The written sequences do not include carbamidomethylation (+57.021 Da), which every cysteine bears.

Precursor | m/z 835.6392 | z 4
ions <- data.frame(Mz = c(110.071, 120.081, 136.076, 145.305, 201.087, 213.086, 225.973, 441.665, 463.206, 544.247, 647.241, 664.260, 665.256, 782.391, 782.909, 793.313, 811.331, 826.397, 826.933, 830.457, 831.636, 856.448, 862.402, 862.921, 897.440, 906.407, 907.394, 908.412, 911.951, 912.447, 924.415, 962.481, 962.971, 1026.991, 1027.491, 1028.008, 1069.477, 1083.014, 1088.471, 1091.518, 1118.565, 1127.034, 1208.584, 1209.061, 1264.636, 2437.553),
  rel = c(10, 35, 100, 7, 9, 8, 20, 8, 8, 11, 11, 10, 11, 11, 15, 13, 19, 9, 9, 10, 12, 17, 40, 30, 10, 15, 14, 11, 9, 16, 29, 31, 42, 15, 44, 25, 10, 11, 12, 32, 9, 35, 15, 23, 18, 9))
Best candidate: QTTAM[Oxidation]DFLYAEETVCWIHVGDSPSSTHLK, 90%
Mods: oxidation on M5
Molecular formula: C146H219N37O49S2
Theoretical neutral mass: 3338.5224 Da
Error: +1.6 ppm
Backbone bonds with an ion: 12 of 28
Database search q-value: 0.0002
Source protein: EGF-like domain-containing protein (SMAX5B_014046, A0A2U9BGW7)
Stretches of unproven order: Q1-D6, W16-I17, H18-D21, S22-K29
Peak identities: 110.071 = imm. H, 120.081 = imm. F, 136.076 = imm. Y, 201.087 = int AE, 213.086 = b2-NH3, 647.241 = b6-NH3, 664.260 = b6, 782.391 = y14++, 793.313 = b7-H2O, 811.331 = b7, 856.448 = y8, 862.402 = y15++, 906.407 = b8-H2O, 907.394 = b8-NH3, 911.951 = y16++, 912.447 = y16++ M+1, 924.415 = b8, 962.481 = y17++, 1026.991 = y18++, 1069.477 = b9-H2O, 1083.014 = y19-NH3++, 1091.518 = y19++, 1127.034 = y20++, 1208.584 = y21++, 1264.636 = y12

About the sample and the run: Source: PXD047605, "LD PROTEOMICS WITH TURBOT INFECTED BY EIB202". Source species: Scophthalmus maximus. Proteolysis was carried out with trypsin. MS instrument: Q Exactive HF | fragmentation: HCD.